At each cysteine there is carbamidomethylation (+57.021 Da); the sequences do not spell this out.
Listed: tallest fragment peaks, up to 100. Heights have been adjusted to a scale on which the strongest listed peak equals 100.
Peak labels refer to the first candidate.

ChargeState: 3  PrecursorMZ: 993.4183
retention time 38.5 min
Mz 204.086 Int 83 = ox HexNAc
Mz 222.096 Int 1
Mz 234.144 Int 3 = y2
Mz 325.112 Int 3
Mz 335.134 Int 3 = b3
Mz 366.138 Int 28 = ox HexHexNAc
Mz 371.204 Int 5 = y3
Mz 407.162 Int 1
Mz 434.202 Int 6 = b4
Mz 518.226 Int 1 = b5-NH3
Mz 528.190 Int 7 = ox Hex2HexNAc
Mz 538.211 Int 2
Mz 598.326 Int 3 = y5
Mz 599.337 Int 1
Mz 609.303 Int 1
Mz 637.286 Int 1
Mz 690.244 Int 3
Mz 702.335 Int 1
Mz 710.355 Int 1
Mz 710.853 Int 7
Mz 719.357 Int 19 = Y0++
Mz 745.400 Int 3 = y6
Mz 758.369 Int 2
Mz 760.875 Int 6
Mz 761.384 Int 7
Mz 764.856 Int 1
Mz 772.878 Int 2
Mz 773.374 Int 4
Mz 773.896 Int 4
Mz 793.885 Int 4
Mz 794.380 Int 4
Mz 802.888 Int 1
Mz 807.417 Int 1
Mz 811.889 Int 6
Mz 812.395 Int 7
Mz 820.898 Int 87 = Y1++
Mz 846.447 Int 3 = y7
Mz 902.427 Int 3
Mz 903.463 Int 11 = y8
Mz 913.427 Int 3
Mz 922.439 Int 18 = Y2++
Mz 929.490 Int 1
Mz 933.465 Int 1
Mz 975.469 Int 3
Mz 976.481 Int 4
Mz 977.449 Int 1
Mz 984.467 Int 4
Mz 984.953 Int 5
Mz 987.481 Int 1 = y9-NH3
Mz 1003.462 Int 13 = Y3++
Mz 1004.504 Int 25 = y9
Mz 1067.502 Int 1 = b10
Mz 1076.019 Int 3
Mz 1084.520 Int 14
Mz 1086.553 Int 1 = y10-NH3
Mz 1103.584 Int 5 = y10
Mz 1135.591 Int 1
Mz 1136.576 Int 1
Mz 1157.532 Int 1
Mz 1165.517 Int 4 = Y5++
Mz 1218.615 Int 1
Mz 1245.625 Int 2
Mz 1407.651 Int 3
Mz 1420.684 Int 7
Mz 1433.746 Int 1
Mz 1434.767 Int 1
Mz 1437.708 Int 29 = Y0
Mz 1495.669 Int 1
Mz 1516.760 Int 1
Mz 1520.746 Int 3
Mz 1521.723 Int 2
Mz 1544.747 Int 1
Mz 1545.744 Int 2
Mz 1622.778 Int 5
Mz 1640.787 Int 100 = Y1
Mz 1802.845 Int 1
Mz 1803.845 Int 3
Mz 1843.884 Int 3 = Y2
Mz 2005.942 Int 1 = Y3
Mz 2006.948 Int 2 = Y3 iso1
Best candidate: GYN[Glycan:HexNAc2Hex7]VTGTFNIHSK
Est. probability: 90%
Elemental formula: C122H192N20O65; Precursor error: -0.1 ppm; Matched intensity: 75%; Bonds covered: 8 of 12; Species: Nasonia vitripennis; Order not fixed by the main ion series: G1-N3, N9-I10, S12-K13

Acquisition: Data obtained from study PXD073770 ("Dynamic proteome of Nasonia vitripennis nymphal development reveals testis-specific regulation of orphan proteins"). The biological material was derived from Nasonia vitripennis. For digestion, trypsin was used. Data were collected on Q Exactive HF.